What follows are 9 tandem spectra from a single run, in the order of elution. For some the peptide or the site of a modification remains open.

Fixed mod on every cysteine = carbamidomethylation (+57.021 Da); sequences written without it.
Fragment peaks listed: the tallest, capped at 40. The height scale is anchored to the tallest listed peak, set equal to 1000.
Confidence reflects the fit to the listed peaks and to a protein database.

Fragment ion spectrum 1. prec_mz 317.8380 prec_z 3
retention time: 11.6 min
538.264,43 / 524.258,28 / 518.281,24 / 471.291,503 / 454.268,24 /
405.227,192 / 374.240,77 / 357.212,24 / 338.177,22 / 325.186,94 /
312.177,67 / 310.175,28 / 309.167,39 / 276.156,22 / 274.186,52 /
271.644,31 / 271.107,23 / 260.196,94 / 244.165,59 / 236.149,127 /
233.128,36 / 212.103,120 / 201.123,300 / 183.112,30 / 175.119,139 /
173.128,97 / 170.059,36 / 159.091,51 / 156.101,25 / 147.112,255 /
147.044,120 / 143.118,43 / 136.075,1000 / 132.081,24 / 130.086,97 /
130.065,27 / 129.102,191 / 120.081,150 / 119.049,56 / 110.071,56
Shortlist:
  LSINPDHR, toss-up
Fragment assignments: 110.071 -> imm. H, 173.128 -> a2, 175.119 -> y1, 183.112 -> b2-18, 201.123 -> b2, 312.177 -> y2, 524.258 -> y4

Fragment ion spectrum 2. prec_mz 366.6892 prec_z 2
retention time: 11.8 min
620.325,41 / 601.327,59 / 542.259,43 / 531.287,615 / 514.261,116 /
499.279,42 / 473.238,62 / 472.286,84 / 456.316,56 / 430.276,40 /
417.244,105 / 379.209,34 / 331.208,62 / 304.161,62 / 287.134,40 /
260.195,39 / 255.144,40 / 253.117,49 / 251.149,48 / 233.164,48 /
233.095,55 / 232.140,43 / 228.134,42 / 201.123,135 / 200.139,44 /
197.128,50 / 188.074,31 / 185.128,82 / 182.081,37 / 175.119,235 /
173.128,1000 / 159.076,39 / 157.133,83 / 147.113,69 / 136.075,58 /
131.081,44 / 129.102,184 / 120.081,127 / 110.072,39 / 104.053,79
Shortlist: no peptide assigned

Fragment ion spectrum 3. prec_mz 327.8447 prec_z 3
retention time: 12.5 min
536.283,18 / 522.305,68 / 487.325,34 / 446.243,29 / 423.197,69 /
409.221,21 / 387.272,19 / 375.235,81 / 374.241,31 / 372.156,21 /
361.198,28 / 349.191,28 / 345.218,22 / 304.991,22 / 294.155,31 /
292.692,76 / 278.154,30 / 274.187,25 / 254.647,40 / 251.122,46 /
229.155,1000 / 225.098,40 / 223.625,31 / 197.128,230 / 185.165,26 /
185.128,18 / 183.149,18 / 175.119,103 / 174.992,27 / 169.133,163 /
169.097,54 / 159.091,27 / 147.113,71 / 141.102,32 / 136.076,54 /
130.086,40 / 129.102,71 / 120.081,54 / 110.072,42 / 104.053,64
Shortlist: not identified

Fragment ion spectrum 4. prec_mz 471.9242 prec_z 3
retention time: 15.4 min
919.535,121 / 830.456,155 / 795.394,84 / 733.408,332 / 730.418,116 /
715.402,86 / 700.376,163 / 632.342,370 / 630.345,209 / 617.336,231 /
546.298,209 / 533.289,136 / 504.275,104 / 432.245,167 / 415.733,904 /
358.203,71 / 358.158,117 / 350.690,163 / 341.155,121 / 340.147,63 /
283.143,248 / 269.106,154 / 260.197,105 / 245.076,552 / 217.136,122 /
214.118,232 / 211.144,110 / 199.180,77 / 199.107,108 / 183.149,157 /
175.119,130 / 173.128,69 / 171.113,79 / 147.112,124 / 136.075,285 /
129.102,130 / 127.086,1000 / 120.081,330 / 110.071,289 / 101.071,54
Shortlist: no confident match

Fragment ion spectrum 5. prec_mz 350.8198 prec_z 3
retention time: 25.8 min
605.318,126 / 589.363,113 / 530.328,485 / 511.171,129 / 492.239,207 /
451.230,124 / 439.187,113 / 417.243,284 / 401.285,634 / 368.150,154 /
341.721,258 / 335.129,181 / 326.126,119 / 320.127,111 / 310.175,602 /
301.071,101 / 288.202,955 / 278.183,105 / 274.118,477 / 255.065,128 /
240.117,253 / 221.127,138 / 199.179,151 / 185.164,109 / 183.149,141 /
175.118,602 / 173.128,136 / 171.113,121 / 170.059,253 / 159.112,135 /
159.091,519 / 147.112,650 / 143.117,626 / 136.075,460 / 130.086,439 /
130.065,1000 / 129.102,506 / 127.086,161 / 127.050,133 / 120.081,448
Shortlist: unknown

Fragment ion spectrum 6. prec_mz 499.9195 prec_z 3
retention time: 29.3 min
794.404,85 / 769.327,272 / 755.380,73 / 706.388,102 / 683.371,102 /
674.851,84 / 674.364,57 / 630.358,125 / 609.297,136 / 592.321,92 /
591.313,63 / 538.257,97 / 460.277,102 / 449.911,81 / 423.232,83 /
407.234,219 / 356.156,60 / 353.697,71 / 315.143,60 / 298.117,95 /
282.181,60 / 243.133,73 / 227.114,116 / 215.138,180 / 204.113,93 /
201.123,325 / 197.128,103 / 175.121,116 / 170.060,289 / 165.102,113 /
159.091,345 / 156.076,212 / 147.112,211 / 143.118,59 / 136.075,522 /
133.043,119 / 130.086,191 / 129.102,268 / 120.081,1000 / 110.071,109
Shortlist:
  GYKPALVCADTFR, very likely
Calculated monoisotopic mass: 1496.7446 Da
Precursor error: -5.3 ppm
Fragment assignments: 120.081 -> imm. F, 133.043 -> imm. C(cam), 136.075 -> imm. Y, 175.121 -> y1, 282.181 -> int PAL, 423.232 -> y3, 538.257 -> y4, 609.297 -> y5, 630.358 -> b6, 769.327 -> y6

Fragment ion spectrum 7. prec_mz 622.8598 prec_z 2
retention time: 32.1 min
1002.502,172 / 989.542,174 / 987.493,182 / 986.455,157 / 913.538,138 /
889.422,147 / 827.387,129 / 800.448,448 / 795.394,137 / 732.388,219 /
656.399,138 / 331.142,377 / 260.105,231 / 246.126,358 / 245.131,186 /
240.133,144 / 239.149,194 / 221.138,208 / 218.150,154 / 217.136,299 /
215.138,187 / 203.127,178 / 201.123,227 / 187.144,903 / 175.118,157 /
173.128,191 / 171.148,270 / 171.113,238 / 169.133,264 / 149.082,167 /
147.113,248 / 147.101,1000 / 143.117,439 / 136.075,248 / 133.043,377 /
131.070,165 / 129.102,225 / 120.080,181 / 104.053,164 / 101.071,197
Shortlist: unassigned

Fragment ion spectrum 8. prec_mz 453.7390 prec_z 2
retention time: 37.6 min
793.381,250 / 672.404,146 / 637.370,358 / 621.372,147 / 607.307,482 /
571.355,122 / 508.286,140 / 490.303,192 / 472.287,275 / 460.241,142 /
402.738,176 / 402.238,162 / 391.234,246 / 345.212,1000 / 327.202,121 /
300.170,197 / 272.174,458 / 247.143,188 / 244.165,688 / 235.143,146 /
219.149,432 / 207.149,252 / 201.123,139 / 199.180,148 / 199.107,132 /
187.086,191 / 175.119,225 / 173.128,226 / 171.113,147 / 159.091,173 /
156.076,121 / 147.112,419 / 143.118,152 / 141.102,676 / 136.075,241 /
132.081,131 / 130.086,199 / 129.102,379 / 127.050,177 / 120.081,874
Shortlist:
  LWFDPTK, very likely
Calculated monoisotopic mass: 905.4647 Da
Precursor error: -1.4 ppm
Fragment assignments: 120.081 -> imm. F, 129.102 -> y1-18, 130.086 -> y1-17, 147.112 -> y1, 159.091 -> imm. W, 272.174 -> a2, 300.170 -> b2, 327.202 -> y3-18, 345.212 -> y3, 460.241 -> y4, 607.307 -> y5, 793.381 -> y6

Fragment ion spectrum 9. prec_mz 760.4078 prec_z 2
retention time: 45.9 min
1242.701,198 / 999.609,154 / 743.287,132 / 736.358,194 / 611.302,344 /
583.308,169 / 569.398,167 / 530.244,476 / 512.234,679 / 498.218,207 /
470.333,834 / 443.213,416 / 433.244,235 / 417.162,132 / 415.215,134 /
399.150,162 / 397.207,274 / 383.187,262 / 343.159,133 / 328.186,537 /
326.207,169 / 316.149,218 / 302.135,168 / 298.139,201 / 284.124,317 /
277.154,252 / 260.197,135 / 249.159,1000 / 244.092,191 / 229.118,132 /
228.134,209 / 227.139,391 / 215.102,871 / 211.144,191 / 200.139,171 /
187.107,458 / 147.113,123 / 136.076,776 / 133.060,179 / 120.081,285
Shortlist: no confident match

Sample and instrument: Source organism: Arabidopsis thaliana. Experimental condition: material: anthers; time: flower stage 12-15; genotype: QQS overexpression (35S:QQS-GFP); extract: anti-GFP immunoprecipitation. Digest: trypsin. Spectra were recorded on LTQ using HCD fragmentation.